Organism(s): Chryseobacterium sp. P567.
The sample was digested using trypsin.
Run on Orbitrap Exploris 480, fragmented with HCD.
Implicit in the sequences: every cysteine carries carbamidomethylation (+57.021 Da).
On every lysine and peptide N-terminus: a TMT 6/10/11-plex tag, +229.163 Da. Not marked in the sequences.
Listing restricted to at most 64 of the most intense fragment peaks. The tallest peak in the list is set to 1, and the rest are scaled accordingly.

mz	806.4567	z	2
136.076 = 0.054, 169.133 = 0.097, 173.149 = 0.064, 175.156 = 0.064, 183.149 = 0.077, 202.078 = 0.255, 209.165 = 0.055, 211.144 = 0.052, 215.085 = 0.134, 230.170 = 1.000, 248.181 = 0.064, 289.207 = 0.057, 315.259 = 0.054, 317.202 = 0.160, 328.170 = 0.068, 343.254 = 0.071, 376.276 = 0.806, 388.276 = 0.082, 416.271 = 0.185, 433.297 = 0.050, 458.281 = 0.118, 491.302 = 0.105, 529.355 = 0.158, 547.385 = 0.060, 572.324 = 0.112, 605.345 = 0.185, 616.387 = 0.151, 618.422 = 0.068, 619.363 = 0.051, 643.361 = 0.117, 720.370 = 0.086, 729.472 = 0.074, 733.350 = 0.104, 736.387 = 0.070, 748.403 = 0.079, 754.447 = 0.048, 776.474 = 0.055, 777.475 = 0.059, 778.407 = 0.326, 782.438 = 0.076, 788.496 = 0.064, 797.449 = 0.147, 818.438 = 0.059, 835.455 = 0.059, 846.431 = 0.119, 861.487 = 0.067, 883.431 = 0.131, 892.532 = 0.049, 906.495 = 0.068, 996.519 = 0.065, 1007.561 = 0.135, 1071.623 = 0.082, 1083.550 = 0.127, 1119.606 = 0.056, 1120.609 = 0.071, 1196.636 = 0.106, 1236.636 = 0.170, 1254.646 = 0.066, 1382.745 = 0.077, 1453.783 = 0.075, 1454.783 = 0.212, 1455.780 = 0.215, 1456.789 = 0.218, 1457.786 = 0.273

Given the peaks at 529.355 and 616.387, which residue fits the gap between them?
Gap 87.032: serine (S), residue mass 87.032.

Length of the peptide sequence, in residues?
Number of residues: 10.

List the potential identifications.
{"SVLSLYDNDK": "99%"}

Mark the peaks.
y(1) +K (376.28), y(2) +D (491.30), y(3) +N (605.35), y(4) +D (720.37), y(5) +Y (883.43), y(6) +L (996.52), y(7) +S (1083.55), y(8) +L (1196.64), b(1) +S (317.20), b(2) +V (416.27), b(3) +L (529.36), b(4) +S (616.39), b(5) +L (729.47), b(6) +Y (892.53), b(7) +D (1007.56), b(9) +ND (1236.64), a(1) (289.21), a(2) (388.28), parent-H2O(2+) (797.45), imm Y (136.08), intact tag (230.17)

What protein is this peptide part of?
4Fe-4S dicluster domain-containing protein (EU348_18225, A0A411DRM4, Chryseobacterium indologenes), residues 138 to 147; number of other genes with the same peptide: 5.